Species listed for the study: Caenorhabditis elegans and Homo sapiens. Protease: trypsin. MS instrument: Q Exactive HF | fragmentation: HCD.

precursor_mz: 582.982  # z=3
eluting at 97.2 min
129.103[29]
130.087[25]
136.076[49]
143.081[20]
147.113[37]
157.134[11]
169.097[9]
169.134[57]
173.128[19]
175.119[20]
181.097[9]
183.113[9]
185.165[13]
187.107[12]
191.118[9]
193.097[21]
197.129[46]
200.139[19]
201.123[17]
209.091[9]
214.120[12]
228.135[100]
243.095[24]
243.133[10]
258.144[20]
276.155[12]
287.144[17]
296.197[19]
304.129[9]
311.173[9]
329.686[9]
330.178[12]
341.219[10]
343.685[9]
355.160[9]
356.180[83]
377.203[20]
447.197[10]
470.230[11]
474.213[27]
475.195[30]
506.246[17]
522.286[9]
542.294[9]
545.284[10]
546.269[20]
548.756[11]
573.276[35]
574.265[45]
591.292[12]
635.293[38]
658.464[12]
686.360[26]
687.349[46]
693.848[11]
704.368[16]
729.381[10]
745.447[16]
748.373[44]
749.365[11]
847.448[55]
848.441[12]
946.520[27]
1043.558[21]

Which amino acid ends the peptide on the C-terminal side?
K, lysine.

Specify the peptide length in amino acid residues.
The peptide has 15 residues.

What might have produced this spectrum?
QPEHVIPVVIEETEK
Confidence: 99%

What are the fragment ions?
147.113: y1; 276.155: y2; 377.203: y3; 506.246: y4; 635.293: y5; 748.373: y6; 847.448: y7; 946.520: y8; 1043.558: y9; 522.286: y9²⁺; 355.160: b3; 591.292: b5; 704.368: b6; 129.103: y1-H2O; 130.087: y1-NH3; 258.144: y2-H2O; 209.091: b2-NH3; 474.213: b4-H2O; 475.195: b4-NH3; 573.276: b5-H2O; 574.265: b5-NH3; 287.144: b5-H2O²⁺; 686.360: b6-H2O; 687.349: b6-NH3; 343.685: b6-H2O²⁺; 169.134: int PV-CO; 197.129: int PV; 243.133: int IE; 296.197: int PVV